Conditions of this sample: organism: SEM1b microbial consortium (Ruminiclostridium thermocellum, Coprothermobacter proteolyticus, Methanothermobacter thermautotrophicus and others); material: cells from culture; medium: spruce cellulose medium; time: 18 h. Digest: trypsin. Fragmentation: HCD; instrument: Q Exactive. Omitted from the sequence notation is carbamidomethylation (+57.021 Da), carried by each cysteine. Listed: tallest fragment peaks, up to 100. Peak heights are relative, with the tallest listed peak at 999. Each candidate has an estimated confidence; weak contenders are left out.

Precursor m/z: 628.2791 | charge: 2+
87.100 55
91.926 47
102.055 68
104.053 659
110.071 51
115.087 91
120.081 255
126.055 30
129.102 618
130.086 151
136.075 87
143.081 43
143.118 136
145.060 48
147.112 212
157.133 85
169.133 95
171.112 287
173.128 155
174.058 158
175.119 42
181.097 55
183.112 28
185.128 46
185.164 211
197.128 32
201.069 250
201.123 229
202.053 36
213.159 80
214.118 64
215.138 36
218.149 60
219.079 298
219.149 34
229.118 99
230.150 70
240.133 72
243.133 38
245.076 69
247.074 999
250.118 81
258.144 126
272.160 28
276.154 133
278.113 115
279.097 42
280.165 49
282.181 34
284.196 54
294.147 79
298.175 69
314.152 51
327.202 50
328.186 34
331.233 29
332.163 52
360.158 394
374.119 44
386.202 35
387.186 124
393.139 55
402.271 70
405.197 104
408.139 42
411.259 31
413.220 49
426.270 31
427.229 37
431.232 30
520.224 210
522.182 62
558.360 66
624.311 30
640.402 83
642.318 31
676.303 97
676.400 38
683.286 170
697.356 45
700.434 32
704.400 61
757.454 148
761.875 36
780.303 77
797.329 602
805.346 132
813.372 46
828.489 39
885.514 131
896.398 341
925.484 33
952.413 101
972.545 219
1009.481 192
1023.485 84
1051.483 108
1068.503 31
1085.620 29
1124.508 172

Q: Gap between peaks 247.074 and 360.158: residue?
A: The gap is 113.084, which matches leucine or isoleucine (L/I), residue mass 113.084.

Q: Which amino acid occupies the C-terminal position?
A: Lysine, i.e. K.

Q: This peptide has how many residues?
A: A total of 10 residues.

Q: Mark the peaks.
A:
147.11	y1
276.15	y2
405.20	y3
520.22	y4
683.29	y5
797.33	y6
896.40	y7
1009.48	y8
1124.51	y9
247.07	b2
360.16	b3
129.10	y1-H2O
130.09	y1-NH3
258.14	y2-H2O
387.19	y3-H2O
780.30	y6-NH3
219.08	a2
332.16	a3
185.16	internal-LV-CO
201.12	internal-DL-CO
213.16	internal-LV
214.12	internal-VN
229.12	internal-DL
245.08	internal-DE
250.12	internal-NY-CO
278.11	internal-NY
279.10	internal-YD
327.20	internal-LVN
328.19	internal-DLV
374.12	internal-DEE
393.14	internal-NYD
408.14	internal-YDE
522.18	internal-NYDE
102.06	imm. E
104.05	imm. M
136.08	imm. Y

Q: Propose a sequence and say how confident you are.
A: MDLVNYDEEK - 99%
Another precursor seems to contribute: RQEFDEFVKPTVIM[Oxidation]K, 3+, precursor 628.33. Ions: y2 294.15, b5 676.30, y6 704.40, b6 805.35, b7 952.41, b8 1051.48